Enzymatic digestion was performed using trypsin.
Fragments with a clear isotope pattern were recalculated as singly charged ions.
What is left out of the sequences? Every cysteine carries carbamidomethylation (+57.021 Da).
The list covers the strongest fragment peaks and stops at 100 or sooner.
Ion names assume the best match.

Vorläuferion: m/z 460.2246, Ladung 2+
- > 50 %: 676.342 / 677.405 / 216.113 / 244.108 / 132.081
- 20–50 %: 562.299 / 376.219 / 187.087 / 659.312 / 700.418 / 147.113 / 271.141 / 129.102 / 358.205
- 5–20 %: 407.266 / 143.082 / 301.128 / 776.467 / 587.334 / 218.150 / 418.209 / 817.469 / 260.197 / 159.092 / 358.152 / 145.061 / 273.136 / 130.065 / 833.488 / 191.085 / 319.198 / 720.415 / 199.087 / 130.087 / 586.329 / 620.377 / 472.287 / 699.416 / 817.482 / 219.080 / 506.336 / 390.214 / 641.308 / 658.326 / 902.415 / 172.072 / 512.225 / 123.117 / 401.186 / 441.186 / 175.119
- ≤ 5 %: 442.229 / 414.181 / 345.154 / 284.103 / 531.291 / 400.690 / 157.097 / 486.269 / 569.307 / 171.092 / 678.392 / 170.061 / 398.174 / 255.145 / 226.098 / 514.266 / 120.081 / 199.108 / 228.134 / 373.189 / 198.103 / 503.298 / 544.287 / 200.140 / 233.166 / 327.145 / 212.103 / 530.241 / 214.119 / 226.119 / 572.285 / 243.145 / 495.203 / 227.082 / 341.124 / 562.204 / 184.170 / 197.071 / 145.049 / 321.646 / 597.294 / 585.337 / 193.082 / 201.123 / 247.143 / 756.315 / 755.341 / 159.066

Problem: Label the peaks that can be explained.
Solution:
676.342 y6
216.113 a2
244.108 b2
562.299 y5
376.219 y4
659.312 y6-NH3
147.113 y1
129.102 y1-H2O
358.205 y4-H2O
301.128 internal-WN
218.150 y2
159.092 imm(W)
358.152 b3
273.136 internal-WN-CO
319.198 y3
130.087 y1-NH3
658.326 y6-H2O
345.154 internal-WGT
226.098 b2-H2O
544.287 y5-H2O
200.140 y2-H2O
327.145 internal-WGT-H2O
341.124 b3-NH3
201.123 y2-NH3
756.315 b7-NH3

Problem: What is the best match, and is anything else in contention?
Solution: GWNWGTAK
Confidence: almost certain

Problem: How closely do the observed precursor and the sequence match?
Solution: That is an error of -0.2 ppm, since the calculated m/z is 460.2247.

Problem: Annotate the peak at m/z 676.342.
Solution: You are looking at y6 at m/z 676.342, which corresponds to the last 6 residues (NWGTAK), charge 1+.